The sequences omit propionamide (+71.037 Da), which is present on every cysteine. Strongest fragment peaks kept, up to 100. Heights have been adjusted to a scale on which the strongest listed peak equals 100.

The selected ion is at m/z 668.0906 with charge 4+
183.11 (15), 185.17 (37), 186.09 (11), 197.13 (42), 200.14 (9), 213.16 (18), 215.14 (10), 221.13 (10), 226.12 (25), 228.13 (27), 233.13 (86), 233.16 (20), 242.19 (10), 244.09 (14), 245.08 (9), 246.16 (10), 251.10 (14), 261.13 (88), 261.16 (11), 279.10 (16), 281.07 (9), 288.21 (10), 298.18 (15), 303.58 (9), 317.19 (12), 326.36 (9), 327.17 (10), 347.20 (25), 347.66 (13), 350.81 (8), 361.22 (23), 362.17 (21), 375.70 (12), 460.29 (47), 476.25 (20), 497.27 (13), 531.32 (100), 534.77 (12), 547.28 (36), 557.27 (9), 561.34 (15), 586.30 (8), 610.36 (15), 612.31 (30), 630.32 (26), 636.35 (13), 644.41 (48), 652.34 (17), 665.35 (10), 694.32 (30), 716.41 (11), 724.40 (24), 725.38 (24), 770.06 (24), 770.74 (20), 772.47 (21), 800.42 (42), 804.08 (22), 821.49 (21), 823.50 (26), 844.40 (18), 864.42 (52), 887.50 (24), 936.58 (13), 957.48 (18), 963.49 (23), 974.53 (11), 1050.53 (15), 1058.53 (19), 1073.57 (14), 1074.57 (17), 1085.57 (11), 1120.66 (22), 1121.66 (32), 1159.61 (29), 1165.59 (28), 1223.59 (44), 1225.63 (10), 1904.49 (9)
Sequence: M(ox)LTPAFHYDILKPYVGIM(ox)ADSVR
Certainty: good, 90%
Calculated monoisotopic mass: 2668.3393 Da
Share of listed intensity explained: 37%
Stretches of unproven order: M1-L2, P4-K12, P13-Y14, G16-I17, S21-R23
What each peak is: 361.22 = y_3 | 476.25 = y_4 | 547.28 = y_5 | 694.32 = y_6 | 347.66 = y_6^2 | 864.42 = y_8 | 963.49 = y_9 | 1223.59 = y_11 | 612.31 = y_11^2 | 770.06 = y_20^3 | 261.13 = b_2 | 362.17 = b_3 | 630.32 = y_6-CH4SO | 800.42 = y_8-CH4SO | 1159.61 = y_11-CH4SO | 197.13 = b_2-CH4SO | 298.18 = b_3-CH4SO | 233.13 = a_2
Probable co-eluting peptide: LNPQTGLIDYDQLALTAR (3+), giving 228.13 = b_2 | 246.16 = y_2 | 347.20 = y_3 | 460.29 = y_4 | 531.32 = y_5 | 724.40 = b_7 | 772.47 = y_7 | 887.50 = y_8 | 1165.59 = y_10

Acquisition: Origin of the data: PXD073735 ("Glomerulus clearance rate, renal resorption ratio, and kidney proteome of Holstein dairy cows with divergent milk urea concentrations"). The biological source of the sample is Bos taurus. The sample: strain: German Holstein; material: kidney cortex and medulla; medium: total mixed ration, 15% crude protein. Digestion of the proteins employed trypsin. Measurements were performed with Q Exactive HF as the instrument.